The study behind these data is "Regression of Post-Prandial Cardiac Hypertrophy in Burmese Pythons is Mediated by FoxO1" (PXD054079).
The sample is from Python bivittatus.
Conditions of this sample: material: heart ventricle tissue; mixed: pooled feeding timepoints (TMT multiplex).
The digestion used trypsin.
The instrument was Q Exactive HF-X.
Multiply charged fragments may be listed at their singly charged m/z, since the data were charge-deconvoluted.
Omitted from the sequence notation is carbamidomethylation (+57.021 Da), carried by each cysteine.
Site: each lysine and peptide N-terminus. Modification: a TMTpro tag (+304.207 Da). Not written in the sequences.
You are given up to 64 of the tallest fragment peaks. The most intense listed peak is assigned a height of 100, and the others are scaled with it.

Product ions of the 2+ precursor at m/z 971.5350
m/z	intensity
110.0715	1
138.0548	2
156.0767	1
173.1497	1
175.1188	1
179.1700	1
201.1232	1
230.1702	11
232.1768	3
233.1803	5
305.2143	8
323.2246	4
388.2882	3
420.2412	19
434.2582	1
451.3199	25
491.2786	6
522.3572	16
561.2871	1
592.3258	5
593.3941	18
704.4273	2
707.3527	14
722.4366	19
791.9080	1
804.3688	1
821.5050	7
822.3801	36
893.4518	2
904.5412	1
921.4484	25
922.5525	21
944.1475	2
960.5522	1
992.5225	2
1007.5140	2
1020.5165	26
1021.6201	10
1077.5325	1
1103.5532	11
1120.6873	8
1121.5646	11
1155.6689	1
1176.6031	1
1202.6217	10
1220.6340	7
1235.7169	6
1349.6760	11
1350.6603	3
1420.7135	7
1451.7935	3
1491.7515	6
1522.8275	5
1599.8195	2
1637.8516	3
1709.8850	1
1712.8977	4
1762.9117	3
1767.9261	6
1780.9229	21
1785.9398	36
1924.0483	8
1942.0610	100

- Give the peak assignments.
  451.3199 = y1, 522.3572 = y2, 593.3941 = y3, 722.4366 = y4, 821.5050 = y5, 922.5525 = y6, 1021.6201 = y7, 1120.6873 = y8, 1235.7169 = y9, 1451.7935 = y11, 1522.8275 = y12, 420.2412 = b1, 491.2786 = b2, 592.3258 = b3, 707.3527 = b4, 822.3801 = b5, 921.4484 = b6, 1020.5165 = b7, 1121.5646 = b8, 1220.6340 = b9, 1349.6760 = b10, 1420.7135 = b11, 1491.7515 = b12, 704.4273 = y4-H2O, 904.5412 = y6-H2O, 804.3688 = b5-H2O, 1103.5532 = b8-H2O, 1202.6217 = b9-H2O, 893.4518 = a6, 992.5225 = a7, 1942.0610 = p, 201.1232 = internal VT, 305.2143 = tag ion

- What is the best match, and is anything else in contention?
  {"DATDDVVTVEAAK": "near certain"}

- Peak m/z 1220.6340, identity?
  That peak, m/z 1220.6340, is b9: the first 9 residues (DATDDVVTV), charge 1+.

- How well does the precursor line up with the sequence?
  +0.1 ppm, based on a calculated m/z of 971.5349.

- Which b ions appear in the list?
  b1, b2, b3, b4, b5, b6, b7, b8, b9, b10, b11 and b12.

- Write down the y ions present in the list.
  y1, y2, y3, y4, y5, y6, y7, y8, y9, y11 and y12.